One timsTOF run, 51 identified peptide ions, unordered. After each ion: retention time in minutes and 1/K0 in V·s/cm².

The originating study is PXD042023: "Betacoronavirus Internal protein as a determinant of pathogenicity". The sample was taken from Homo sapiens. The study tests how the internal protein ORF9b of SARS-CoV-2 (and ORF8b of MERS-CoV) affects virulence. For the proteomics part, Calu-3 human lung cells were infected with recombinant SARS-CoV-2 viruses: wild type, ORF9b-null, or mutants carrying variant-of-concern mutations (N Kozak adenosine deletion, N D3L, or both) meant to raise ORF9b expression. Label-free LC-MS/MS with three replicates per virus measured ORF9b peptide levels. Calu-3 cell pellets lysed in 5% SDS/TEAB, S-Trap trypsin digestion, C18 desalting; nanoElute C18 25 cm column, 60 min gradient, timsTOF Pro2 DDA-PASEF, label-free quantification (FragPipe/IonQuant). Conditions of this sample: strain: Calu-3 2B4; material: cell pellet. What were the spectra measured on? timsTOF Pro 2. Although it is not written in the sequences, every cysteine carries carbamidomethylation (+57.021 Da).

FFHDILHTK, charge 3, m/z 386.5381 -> 1/K0 0.718, RT 24.2 min
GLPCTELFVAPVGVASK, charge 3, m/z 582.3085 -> 1/K0 0.882, RT 45.4 min
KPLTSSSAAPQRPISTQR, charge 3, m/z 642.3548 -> 1/K0 0.839, RT 13.6 min
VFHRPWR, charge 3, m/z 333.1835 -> 1/K0 0.684, RT 11.7 min
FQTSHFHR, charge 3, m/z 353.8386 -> 1/K0 0.684, RT 8.5 min
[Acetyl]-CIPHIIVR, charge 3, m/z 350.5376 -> 1/K0 0.719, RT 27.5 min
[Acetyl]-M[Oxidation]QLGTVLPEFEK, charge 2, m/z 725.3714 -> 1/K0 1.049, RT 47.0 min
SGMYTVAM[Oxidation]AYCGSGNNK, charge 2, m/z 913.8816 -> 1/K0 1.075, RT 26.9 min
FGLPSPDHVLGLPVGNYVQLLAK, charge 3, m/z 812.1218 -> 1/K0 0.977, RT 53.0 min
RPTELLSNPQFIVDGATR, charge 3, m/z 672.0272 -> 1/K0 0.884, RT 39.0 min
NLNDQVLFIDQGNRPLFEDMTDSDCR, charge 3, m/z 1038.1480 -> 1/K0 1.059, RT 47.4 min
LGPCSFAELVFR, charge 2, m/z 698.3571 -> 1/K0 1.001, RT 49.1 min
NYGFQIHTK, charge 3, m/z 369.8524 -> 1/K0 0.711, RT 19.8 min
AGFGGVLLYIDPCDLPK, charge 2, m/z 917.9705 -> 1/K0 1.183, RT 52.2 min
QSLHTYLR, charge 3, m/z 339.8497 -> 1/K0 0.726, RT 15.7 min
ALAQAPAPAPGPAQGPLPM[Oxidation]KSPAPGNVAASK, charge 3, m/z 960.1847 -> 1/K0 1.068, RT 30.3 min
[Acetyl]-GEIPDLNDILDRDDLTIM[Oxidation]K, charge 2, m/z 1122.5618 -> 1/K0 1.250, RT 55.4 min
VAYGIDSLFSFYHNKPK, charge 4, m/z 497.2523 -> 1/K0 0.802, RT 42.2 min
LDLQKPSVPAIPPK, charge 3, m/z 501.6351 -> 1/K0 0.830, RT 34.3 min
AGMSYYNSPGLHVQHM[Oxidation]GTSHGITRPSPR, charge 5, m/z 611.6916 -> 1/K0 0.879, RT 20.9 min
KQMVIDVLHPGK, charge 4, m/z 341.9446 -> 1/K0 0.726, RT 25.3 min
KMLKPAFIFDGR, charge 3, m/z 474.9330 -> 1/K0 0.845, RT 30.8 min
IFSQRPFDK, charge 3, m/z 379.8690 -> 1/K0 0.700, RT 20.3 min
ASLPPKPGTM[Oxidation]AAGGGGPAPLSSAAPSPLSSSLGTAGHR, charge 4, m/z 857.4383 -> 1/K0 1.063, RT 35.0 min
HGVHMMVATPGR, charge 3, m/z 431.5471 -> 1/K0 0.793, RT 15.5 min
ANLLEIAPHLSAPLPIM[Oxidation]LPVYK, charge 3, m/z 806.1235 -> 1/K0 0.968, RT 52.5 min
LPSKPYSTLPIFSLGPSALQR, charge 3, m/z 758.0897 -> 1/K0 0.917, RT 47.2 min
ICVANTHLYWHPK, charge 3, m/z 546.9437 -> 1/K0 0.876, RT 27.0 min
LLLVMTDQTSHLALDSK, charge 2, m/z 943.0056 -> 1/K0 1.267, RT 41.0 min
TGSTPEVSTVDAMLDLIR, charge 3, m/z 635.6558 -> 1/K0 0.896, RT 52.7 min
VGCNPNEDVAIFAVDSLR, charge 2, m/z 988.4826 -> 1/K0 1.187, RT 45.9 min
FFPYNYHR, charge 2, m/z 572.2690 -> 1/K0 0.904, RT 24.7 min
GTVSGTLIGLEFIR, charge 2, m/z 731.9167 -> 1/K0 1.104, RT 48.1 min
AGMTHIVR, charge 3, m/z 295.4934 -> 1/K0 0.669, RT 10.5 min
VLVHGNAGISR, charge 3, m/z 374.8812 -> 1/K0 0.722, RT 13.9 min
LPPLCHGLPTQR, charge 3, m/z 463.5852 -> 1/K0 0.790, RT 25.8 min
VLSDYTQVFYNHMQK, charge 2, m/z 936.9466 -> 1/K0 1.192, RT 38.4 min
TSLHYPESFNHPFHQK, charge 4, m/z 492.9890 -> 1/K0 0.820, RT 23.1 min
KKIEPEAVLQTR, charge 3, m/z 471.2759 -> 1/K0 0.761, RT 18.8 min
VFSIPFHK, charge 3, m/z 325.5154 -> 1/K0 0.702, RT 31.3 min
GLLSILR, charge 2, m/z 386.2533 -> 1/K0 0.760, RT 40.3 min
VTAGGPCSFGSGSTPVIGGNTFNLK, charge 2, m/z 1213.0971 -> 1/K0 1.266, RT 42.3 min
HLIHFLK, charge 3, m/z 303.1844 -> 1/K0 0.708, RT 19.2 min
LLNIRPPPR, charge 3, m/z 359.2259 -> 1/K0 0.749, RT 22.9 min
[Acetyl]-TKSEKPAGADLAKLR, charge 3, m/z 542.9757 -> 1/K0 0.844, RT 29.4 min
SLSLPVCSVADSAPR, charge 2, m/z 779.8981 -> 1/K0 1.077, RT 38.3 min
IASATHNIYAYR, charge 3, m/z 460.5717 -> 1/K0 0.780, RT 19.2 min
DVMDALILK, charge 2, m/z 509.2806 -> 1/K0 0.866, RT 44.6 min
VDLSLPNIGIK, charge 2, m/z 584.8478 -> 1/K0 0.918, RT 44.0 min
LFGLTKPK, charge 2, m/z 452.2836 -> 1/K0 0.829, RT 22.6 min
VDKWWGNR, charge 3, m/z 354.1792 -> 1/K0 0.710, RT 19.2 min